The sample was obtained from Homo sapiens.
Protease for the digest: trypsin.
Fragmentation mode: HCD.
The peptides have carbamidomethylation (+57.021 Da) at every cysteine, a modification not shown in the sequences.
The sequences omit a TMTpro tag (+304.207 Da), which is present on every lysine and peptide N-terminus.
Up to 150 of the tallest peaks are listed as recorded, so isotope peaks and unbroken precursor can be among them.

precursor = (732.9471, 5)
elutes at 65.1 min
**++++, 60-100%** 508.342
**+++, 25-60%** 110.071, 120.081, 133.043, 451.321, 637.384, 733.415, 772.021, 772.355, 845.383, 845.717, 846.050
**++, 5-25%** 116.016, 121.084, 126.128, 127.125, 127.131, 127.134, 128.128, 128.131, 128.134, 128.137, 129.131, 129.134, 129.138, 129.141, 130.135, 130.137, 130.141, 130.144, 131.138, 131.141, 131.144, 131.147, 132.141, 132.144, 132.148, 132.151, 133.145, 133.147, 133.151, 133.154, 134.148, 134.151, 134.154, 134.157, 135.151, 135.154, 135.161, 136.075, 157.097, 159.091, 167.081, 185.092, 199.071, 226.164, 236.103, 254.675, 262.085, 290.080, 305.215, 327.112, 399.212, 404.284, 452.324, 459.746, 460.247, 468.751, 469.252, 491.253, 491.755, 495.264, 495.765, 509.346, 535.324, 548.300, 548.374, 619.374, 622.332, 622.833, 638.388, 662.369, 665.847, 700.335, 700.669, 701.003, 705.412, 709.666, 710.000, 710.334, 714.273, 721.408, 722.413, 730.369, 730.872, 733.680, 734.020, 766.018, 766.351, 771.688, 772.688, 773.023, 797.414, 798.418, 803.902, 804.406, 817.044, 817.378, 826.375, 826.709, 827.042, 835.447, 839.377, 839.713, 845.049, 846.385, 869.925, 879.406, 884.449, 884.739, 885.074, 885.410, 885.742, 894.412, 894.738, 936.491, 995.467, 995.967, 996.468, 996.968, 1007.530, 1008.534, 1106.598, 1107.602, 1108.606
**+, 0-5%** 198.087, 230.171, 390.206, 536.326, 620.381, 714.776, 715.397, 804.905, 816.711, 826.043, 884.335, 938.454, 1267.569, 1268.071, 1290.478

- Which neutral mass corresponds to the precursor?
  Taking the proton mass 1.00728 off the m/z and then multiplying by 5 gives 3659.699 Da.

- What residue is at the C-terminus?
  Lysine [K].

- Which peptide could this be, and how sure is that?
  VMWNTAVHSEFMHDHADYGFPSCEGK
Confidence: 99%

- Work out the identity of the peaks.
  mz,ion
508.34,y_2
120.08,imm F
110.07,imm H
845.72,b_19+++ 2nd isotope
845.38,b_19+++ isotope
637.38,y_3
772.02,b_17+++ isotope
133.04,imm C(cam)
772.36,b_17+++ 2nd isotope
451.32,y_1
846.05,b_19+++ 3rd isotope
1106.60,b_7
509.35,y_2 isotope
845.05,b_19+++
995.97,b_14++ isotope
535.32,b_2
133.15,reporter ion
771.69,b_17+++
134.15,reporter ion
132.14,reporter ion
1007.53,b_6
1107.60,b_7 isotope
135.16,reporter ion
132.15,reporter ion
131.14,reporter ion
996.47,b_14++ 2nd isotope
134.15,reporter ion
133.15,reporter ion
404.28,b_1
132.14,reporter ion
772.69,b_17+++ 3rd isotope
638.39,y_3 isotope
797.41,y_4
126.13,reporter ion
134.15,reporter ion
157.10,int. PS-CO
132.15,reporter ion
133.15,reporter ion
884.45,y_5
619.37,y_3-H2O
1008.53,b_6 isotope
721.41,b_3
710.00,b_15+++ isotope
826.38,b_18+++ isotope
130.14,reporter ion
130.14,reporter ion
135.15,reporter ion
133.15,reporter ion
136.08,imm Y
835.45,b_4
995.47,b_14++
491.25,y_6++
129.13,reporter ion
135.15,reporter ion
127.13,reporter ion
134.16,reporter ion
131.14,reporter ion
127.13,reporter ion
826.71,b_18+++ 2nd isotope
127.13,reporter ion
710.33,b_15+++ 2nd isotope
185.09,int. PS
622.33,b_8++
128.13,reporter ion
159.09,imm W
129.14,reporter ion
131.15,reporter ion
305.22,whole tag
128.14,reporter ion
130.14,reporter ion
130.14,reporter ion
128.13,reporter ion
129.14,reporter ion
128.13,reporter ion
262.09,int. CE-CO
290.08,int. CE
131.14,reporter ion
226.16,y_1++
622.83,b_8++ isotope
709.67,b_15+++
804.41,b_11++ isotope
803.90,b_11++
129.13,reporter ion
730.37,b_10++
936.49,b_5
167.08,int. PS-H2O
121.08,imm F isotope
996.97,b_14++ 3rd isotope
1108.61,b_7 2nd isotope
665.85,b_9++
399.21,y_4++
452.32,y_1 isotope
827.04,b_18+++ 3rd isotope
798.42,y_4 isotope
722.41,b_3 isotope
491.76,y_6++ isotope
254.68,y_2++
730.87,b_10++ isotope
536.33,b_2 isotope
620.38,y_3-H2O isotope
390.21,y_4-H2O++
826.04,b_18+++
804.91,b_11++ 2nd isotope

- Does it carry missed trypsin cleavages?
  Missed sites: 0.

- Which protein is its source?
  Glutathione reductase, mitochondrial (GSR, P00390), residues 112 to 137.

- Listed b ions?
  b1, b2, b3, b4, b5, b6, b7, b8, b9, b10, b11, b14, b15, b17, b18 and b19.

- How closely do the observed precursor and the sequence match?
  Calculated m/z: 732.9449; error: +3.0 ppm.